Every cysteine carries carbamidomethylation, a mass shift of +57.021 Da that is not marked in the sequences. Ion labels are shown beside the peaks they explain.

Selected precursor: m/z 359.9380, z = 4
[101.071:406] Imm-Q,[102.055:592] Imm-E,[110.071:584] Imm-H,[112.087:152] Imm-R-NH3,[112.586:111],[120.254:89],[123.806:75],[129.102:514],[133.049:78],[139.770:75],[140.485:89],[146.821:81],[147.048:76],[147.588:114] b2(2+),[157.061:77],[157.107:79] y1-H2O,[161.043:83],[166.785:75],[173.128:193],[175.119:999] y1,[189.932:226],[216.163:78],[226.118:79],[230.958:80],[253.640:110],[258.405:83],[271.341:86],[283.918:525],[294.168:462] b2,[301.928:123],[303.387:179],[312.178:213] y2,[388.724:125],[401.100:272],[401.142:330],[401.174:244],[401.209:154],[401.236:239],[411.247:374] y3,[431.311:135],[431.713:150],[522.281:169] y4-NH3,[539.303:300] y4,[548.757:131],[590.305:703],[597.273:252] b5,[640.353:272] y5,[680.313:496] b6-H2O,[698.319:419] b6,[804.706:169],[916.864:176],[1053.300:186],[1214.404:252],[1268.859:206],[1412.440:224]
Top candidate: RHESSTVTQVHR (near certain, 99%)
PTMs: none
Elemental formula: C58H97N23O20
Theoretical neutral mass: 1435.7280 Da
Precursor mass error: -3.6 ppm
Bond coverage: 8 of 11
Protein: Ras-related protein Rab-13 (Q26554)
Residues: 178-189
Precursor neutral mass: 1435.723 Da
Residues whose order the peaks leave open: R1-H2, E3-S5

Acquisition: Sample from Schistosoma mansoni. Experimental condition: material: esophageal fragment of adult worm; time: adult, 45 days after mouse infection. The peptides come from proteins digested with trypsin. These spectra were measured on Q Exactive HF.